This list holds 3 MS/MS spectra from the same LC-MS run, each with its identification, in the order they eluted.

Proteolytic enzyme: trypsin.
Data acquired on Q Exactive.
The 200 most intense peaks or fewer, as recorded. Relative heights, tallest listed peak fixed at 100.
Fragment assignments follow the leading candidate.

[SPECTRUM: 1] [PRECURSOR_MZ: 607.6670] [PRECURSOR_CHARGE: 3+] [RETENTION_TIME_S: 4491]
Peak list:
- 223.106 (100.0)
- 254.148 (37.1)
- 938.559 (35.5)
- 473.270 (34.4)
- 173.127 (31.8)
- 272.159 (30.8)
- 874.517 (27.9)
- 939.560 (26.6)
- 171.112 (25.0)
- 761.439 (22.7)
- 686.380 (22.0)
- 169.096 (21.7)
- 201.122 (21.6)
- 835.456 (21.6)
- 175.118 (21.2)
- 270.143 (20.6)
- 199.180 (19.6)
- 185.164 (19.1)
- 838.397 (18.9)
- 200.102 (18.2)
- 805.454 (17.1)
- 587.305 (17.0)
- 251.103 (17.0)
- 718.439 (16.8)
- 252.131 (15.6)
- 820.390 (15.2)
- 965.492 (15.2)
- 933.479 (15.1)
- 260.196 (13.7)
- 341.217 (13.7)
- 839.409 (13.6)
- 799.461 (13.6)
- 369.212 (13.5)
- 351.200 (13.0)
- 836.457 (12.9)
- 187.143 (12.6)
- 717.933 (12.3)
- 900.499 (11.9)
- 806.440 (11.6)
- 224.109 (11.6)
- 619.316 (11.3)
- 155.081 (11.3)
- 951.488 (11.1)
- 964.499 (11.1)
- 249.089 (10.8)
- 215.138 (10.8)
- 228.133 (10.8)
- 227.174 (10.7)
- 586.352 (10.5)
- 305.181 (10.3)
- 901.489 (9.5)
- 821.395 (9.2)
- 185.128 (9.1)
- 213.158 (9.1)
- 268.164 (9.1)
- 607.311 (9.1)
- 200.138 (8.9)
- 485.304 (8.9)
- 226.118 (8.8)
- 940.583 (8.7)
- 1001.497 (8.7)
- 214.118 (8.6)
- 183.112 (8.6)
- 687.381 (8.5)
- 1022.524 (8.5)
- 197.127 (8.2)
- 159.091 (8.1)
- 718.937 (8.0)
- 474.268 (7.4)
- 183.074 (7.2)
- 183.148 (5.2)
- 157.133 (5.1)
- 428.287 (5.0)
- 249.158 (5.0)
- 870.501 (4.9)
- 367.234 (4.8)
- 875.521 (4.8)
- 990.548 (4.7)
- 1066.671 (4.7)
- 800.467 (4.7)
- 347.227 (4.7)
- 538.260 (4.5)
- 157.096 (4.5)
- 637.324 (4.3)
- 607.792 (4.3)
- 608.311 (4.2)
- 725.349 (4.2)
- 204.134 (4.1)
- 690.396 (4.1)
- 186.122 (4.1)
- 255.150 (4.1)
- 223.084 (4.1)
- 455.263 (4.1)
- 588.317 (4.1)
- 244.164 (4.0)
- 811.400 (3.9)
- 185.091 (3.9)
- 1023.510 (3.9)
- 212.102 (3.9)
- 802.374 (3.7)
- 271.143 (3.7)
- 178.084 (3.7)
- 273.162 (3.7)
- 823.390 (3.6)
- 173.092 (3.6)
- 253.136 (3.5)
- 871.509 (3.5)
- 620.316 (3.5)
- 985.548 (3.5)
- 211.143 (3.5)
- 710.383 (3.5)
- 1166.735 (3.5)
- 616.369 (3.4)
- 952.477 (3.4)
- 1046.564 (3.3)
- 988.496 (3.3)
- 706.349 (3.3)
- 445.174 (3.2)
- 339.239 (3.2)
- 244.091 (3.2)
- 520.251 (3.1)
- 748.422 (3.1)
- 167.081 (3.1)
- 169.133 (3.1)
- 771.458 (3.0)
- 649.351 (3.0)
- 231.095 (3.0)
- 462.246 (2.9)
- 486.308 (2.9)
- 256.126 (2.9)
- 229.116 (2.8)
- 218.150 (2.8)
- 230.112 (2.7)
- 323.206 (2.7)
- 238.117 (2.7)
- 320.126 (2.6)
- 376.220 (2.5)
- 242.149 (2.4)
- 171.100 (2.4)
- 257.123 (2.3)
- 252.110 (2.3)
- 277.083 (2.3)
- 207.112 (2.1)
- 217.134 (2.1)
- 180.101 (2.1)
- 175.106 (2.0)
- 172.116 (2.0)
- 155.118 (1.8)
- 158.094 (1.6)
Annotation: a2 at 173.09; y4-NH3^2+ at 180.10; b2-H2O at 183.07; y2-H2O at 186.12; y2 at 204.13; y5-H2O^2+ at 228.13; y3 at 305.18; y4 at 376.22; y5-H2O at 455.26; y5 at 473.27; b5-H2O at 520.25; b5 at 538.26; b6-H2O at 619.32; b6-H2O 13C at 620.32; b6 at 637.32; y7 at 686.38; y7 13C at 687.38; b7-H2O at 706.35; y8 at 799.46; y8 13C at 800.47; b8-H2O at 820.39; b8-H2O 13C at 821.40; b8 at 838.40; y9 at 870.50; y9 13C at 871.51; b9-H2O at 933.48; b9 at 951.49; b10 at 1022.52
Proposed peptide: EASIHVSNIALVNPATGK [0.99]

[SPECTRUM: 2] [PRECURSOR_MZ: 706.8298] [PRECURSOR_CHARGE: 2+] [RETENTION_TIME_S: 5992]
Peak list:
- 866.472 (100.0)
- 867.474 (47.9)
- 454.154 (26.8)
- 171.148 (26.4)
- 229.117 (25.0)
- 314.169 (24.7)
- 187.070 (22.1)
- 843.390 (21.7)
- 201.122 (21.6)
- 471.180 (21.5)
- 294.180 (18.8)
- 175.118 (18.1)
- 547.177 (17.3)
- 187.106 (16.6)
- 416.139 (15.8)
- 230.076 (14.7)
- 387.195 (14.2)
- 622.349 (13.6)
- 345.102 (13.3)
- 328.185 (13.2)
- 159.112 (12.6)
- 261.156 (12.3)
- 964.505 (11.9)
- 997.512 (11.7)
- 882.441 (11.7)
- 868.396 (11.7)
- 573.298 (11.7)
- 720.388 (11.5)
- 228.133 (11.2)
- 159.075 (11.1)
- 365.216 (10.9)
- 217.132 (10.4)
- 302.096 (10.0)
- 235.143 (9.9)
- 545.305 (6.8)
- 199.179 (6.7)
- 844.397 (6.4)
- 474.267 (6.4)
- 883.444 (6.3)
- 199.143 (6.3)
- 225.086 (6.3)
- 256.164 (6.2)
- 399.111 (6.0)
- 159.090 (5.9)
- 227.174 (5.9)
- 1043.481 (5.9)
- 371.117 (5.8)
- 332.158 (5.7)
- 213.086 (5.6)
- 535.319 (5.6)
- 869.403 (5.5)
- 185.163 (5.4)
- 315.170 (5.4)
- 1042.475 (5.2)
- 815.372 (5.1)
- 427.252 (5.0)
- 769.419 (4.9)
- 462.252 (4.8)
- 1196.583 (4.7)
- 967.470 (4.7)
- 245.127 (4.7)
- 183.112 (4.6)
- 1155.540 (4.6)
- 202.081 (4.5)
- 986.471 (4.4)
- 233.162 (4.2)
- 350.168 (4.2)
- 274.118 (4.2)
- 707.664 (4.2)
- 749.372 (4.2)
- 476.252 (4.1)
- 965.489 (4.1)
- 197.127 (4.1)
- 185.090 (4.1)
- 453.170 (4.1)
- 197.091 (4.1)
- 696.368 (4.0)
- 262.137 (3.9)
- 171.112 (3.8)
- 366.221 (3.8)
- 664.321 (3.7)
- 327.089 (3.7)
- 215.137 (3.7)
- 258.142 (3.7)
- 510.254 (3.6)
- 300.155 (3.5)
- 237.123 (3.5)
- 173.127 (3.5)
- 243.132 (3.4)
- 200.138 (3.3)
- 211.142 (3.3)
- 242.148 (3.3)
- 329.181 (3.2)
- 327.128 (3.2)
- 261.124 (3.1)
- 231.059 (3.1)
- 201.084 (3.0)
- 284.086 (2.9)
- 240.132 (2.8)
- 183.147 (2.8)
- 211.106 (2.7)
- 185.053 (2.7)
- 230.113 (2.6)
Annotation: a2 at 159.08; b2 at 187.07; int(SGL-H2O) at 240.13; int(GLA) at 242.15; int(SGL) at 258.14; b3-H2O at 284.09; y2 at 294.18; b3 at 302.10; int(SGLA) at 329.18; int(PFS) at 332.16; int(DDN) at 345.10; y3 at 365.22; y3 13C at 366.22; b4-NH3 at 399.11; b4 at 416.14; y5 at 535.32; b5 at 547.18; int(PFSGLA) at 573.30; y6 at 622.35; y7 at 769.42; y8 at 866.47; y8 13C at 867.47; y9 at 997.51
Proposed peptide: ADDNMPFSGLAFK [0.99]

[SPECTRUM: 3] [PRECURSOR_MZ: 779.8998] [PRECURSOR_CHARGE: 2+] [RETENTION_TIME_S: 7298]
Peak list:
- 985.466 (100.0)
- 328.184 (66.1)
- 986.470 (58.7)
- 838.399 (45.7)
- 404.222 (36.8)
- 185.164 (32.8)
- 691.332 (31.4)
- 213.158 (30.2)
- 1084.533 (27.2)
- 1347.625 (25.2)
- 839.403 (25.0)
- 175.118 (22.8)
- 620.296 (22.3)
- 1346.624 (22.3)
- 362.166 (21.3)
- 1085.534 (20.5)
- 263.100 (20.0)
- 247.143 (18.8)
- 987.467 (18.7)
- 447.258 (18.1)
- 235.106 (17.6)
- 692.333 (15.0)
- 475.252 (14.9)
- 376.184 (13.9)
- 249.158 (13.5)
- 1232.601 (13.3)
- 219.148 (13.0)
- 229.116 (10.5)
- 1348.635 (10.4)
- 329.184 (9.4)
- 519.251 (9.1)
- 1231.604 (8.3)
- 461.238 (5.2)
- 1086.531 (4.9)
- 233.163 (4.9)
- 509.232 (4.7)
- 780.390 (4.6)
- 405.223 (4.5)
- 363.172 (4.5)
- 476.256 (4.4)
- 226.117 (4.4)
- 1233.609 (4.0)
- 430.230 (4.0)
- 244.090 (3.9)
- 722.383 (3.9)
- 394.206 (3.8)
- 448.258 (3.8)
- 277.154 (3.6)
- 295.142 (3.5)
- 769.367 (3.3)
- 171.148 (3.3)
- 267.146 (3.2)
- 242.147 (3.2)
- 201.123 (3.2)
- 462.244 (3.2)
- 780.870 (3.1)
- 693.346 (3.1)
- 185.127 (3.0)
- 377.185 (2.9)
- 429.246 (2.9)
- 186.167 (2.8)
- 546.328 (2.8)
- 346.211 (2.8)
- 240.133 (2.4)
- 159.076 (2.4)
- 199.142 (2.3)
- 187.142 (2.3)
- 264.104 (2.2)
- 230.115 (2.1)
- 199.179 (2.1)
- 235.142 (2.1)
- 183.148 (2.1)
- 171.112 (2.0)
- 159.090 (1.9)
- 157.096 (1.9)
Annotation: y1 at 175.12; a2 at 185.16; a2 13C at 186.17; int(LD-CO) at 201.12; b2 at 213.16; int(FV-CO) at 219.15; int(LD) at 229.12; int(DF-CO) at 235.11; int(FV) at 247.14; int(DF) at 263.10; int(DF) 13C at 264.10; int(FF-CO) at 267.15; int(FF) at 295.14; b3 at 328.18; b3 13C at 329.18; int(DFV) at 362.17; int(DFV) 13C at 363.17; int(LDF) at 376.18; int(LDF) 13C at 377.19; y3 at 404.22; y3 13C at 405.22; a4 at 447.26; a4 13C at 448.26; b4 at 475.25; b4 13C at 476.26; int(DFVF) at 509.23; y4 at 519.25; y5 at 620.30; y6 at 691.33; y6 13C at 692.33; y7 at 838.40; y7 13C at 839.40; y8 at 985.47; y8 13C at 986.47; y8 13C2 at 987.47; y9 at 1084.53; y9 13C at 1085.53; y9 13C2 at 1086.53; y10 at 1231.60; y11 at 1346.62; y11 13C at 1347.63; y11 13C2 at 1348.64
Proposed peptide: VLDFVFFATDTQR [0.99]